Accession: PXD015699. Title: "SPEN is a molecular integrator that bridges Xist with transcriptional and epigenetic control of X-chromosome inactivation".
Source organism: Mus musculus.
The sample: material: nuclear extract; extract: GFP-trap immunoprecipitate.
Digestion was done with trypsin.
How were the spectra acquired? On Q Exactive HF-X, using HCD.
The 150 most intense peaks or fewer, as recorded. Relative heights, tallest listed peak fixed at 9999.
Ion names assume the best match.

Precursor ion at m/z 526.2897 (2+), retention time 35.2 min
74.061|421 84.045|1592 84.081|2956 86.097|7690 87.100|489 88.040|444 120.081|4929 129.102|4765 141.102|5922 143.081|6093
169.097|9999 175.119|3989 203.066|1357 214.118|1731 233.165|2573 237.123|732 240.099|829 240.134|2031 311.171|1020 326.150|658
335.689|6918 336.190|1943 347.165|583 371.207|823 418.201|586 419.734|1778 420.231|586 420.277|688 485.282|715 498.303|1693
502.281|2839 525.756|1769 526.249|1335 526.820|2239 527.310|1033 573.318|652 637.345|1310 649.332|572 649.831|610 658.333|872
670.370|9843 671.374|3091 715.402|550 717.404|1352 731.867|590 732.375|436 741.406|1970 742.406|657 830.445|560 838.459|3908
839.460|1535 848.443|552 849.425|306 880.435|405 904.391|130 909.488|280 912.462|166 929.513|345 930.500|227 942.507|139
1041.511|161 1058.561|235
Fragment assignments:
175.119 y1 +R
502.281 y4 +PMV
573.318 y5 +A
670.370 y6 +P
335.689 y6^2+
741.406 y7 +A
371.207 y7^2+
838.459 y8 +P
419.734 y8^2+
143.081 b2 +AA
214.118 b3 +A
311.171 b4 +P
141.102 internal AP-CO
169.097 internal AP
240.134 internal AAP
336.190 y6^2+ M+1
420.231 y8^2+ M+1
671.374 y6 M+1
742.406 y7 M+1
839.460 y8 M+1
Best match: AAAPAPAPMVR
How sure: 99%
Other candidates: -
Mods: none; Chemical formula: C46H78N14O12S; Mass error: +0.4 ppm; Cleavages seen: 7 of 10; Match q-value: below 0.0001; Organism: Mus musculus